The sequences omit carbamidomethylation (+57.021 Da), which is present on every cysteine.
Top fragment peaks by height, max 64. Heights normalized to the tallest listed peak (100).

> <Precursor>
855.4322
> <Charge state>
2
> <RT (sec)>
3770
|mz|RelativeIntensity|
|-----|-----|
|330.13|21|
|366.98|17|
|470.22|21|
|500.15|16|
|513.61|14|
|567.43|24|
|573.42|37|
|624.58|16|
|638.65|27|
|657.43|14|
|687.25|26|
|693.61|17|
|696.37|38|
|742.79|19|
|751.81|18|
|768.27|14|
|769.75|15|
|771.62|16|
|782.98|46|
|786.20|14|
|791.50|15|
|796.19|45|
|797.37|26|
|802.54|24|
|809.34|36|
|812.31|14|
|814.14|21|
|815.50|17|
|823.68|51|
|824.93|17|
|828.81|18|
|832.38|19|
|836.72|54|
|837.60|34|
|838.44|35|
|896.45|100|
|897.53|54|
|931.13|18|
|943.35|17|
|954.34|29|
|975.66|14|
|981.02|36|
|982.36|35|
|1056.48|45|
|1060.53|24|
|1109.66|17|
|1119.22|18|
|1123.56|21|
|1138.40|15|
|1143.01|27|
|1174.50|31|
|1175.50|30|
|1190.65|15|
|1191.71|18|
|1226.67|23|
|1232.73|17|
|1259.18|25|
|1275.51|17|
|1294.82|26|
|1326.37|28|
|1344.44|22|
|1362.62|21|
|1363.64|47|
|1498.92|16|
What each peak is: y5 567.43, y6 +E 696.37, y7 +L 809.34, y8 +S 896.45, y10 +DY 1174.50, y11 +T 1275.51, y12 +S 1362.62, b7 814.14, b3-H2O 330.13, y8 iso1 897.53
Shortlist:
* FSISTDYSLEDVLSK(+6.02) (99%)
Modified residues: a heavy SILAC label on K15; Formula: C70[13C]6H118N16O28; Theoretical neutral mass: 1708.8503 Da; Intensity explained: 22%; Bond coverage: 7 of 14; Protein match: Serine protease inhibitor A3N (Serpina3n, Q91WP6); Position in protein: 314-328; Taxon: Mus musculus; Precursor neutral mass: 1708.850 Da; Order not shown by the fragments: F1-I3, D6-Y7, D11-K15

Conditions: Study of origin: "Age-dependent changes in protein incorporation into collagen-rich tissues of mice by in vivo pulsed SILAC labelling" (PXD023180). Sample source (organism): Mus musculus. Sample details: treatment: pulsed SILAC heavy lysine diet. For digestion, trypsin was used. Method used for fragmentation: CID. Fragments were measured at unit resolution, so match them within 0.5 m/z.